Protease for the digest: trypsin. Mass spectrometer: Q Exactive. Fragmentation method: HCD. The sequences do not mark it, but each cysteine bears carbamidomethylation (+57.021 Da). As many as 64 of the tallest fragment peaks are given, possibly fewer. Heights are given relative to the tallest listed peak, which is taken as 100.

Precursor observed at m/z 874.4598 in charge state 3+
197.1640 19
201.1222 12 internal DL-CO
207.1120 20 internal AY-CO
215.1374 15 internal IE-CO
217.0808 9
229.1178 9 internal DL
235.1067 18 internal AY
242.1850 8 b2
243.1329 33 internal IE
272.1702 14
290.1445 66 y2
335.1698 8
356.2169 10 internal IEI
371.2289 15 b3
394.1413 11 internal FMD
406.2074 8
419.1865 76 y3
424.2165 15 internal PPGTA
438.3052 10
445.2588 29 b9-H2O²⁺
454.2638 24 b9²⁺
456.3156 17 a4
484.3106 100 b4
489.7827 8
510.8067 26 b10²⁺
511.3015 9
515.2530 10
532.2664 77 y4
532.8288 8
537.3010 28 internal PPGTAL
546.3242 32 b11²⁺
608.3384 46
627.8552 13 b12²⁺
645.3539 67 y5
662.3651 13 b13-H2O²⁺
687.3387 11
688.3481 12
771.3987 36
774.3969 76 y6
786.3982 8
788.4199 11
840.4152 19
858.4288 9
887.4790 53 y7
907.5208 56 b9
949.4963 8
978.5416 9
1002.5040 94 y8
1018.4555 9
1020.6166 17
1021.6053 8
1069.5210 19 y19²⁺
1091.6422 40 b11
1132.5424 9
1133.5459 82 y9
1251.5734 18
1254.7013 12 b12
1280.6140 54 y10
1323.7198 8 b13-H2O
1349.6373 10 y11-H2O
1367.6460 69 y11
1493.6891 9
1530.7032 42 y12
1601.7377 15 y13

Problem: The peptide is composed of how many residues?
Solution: Peptide length = 23 residues.

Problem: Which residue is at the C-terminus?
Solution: R (arginine).

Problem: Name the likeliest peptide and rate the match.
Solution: {"KIEIPPGTALAYSFMDLEILEDR": "99%"}

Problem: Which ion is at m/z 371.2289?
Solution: At m/z 371.2289 the ion is b3, which denotes the first 3 residues (KIE), charge 1+.

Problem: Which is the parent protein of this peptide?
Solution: Gasdermin pore forming domain-containing protein (TRIADDRAFT_52857, B3RMM6, Trichoplax adhaerens), residues 207 to 229.

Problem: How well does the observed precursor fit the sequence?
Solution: The mass error is +4.5 ppm, as the calculated m/z is 874.4559.

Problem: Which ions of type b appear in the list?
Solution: b2, b3, b4, b9, b10, b11 and b12.